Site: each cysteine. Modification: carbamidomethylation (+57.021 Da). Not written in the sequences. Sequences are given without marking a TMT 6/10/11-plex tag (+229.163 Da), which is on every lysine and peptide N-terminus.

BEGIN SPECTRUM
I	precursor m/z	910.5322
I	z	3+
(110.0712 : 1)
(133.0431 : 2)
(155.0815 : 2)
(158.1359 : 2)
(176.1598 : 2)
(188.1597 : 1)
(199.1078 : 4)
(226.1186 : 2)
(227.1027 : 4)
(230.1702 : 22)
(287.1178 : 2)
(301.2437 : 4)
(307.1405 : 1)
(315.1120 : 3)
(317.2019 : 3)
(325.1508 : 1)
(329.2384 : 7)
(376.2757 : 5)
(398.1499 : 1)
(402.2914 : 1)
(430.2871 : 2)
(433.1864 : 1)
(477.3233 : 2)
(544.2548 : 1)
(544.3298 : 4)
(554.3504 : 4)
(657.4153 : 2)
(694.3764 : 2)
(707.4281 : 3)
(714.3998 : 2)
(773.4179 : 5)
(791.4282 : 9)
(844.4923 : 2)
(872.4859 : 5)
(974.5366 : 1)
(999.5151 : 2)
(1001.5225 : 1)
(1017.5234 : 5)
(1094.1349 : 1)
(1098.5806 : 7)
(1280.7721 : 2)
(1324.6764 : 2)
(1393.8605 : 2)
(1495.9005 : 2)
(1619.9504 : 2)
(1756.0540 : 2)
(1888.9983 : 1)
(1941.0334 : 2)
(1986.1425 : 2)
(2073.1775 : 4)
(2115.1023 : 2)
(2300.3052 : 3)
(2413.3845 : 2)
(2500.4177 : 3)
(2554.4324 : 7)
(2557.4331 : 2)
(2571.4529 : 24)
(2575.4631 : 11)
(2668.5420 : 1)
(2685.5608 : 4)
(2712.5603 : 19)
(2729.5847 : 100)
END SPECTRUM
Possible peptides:
1) SLNLSTEFISSTKRPYAK (prob. 90%)
Modified residues: only the fixed ones
Molecular formula: C115[13C]12H208N27[15N]3O35
Theoretical neutral mass: 2728.5732 Da
Bonds covered: 9 of 17
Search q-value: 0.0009
Organism: Homo sapiens
Observed mass: 2728.575 Da
Residues whose order the peaks leave open: T6-E7, F8-I9, S10-R14, P15-A17
Peak annotations: cleaved tag 230.1702 | b1+ 317.2019 | y1+ 376.2757 | a2+ 402.2914 | b2+ 430.2871 | b3+ 544.3298 | b4+ 657.4153 | y4+ 707.4281 | b7+ 974.5366 | y9+ 1495.9005 | y11+ 1756.0540 | y13+ 1986.1425 | y14+ 2073.1775 | y16+ 2300.3052 | y17+ 2413.3845 | p+ 2729.5847

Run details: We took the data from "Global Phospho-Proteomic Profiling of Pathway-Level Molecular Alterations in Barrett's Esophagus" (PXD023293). Biological source: Homo sapiens. Conditions of this sample: material: esophageal biopsy; multiplexed: Barrett's esophagus, paired adjacent normal and non-Barrett's control biopsies. Cleavage enzyme: trypsin. Instrument of acquisition: Q Exactive HF-X. Where isotope peaks gave a fragment's charge, it was converted to its singly charged m/z.